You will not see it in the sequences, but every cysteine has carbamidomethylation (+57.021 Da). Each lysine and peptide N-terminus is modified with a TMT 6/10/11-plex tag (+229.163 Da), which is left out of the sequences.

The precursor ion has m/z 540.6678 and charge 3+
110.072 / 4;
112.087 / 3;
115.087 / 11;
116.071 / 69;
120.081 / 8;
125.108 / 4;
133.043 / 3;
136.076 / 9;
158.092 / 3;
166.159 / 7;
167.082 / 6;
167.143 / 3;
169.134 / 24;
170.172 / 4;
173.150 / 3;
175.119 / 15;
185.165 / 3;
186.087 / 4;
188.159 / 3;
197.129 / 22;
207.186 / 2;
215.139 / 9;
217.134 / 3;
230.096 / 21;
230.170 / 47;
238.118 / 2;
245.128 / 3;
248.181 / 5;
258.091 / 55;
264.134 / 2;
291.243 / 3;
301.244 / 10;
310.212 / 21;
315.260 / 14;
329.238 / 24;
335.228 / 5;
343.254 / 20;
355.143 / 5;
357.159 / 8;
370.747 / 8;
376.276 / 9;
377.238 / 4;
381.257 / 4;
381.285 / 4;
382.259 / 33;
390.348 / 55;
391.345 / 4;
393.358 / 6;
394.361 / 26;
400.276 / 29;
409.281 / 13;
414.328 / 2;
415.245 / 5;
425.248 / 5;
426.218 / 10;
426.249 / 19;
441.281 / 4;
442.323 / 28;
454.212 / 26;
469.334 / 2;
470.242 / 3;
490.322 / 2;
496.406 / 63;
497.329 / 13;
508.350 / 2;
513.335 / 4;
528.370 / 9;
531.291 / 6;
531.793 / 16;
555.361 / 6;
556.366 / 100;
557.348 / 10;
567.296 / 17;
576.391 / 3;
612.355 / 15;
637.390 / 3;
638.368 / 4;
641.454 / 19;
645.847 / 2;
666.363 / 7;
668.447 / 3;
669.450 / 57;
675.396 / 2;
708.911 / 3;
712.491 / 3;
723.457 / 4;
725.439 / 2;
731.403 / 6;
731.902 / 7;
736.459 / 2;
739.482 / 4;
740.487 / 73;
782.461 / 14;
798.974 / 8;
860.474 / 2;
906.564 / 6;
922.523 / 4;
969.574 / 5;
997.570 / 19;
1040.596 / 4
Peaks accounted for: 116.071 y1, 215.139 y2, 329.238 b1, 442.323 b2, 556.366 b3, 669.450 b4, 740.487 b5, 997.570 b7, 197.129 y2-H2O, 409.281 y4-H2O, 723.457 b5-NH3, 301.244 a1, 414.328 a2, 528.370 a3, 641.454 a4, 712.491 a5, 969.574 a7, 310.212 int(PVL), 355.143 int(PCP), 357.159 int(CPV), 454.212 int(PCPV), 470.242 int(CPVL), 508.350 int(PVLVV), 567.296 int(PCPVL), 666.363 int(PCPVLV), 133.043 C(cam) immonium, 230.170 cleaved tag
Top hit: VINLAPCPVLVVP
P(correct): 99%
Formula: C73[13C]4H131N16[15N]O18S
Monoisotopic mass: 1618.9683 Da
Precursor mass error: +8.2 ppm
Cleavages seen: 8 of 12
Species: Synechococcus elongatus
Precursor neutral mass: 1618.982 Da
Residues the ladder does not order: P6-C7, P8-V11

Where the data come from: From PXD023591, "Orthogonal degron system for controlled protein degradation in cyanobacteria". Organism of origin: Synechococcus elongatus PCC 7942 = FACHB-805. The sample: strain: PCC 7942; method: TMT labelling, nanoLC-MS/MS Q Exactive HF-X, HCD DDA; mixed conditions: uninduced, 2 h induced, 4 h induced degron system (3 replicates each). The proteins had been digested by trypsin.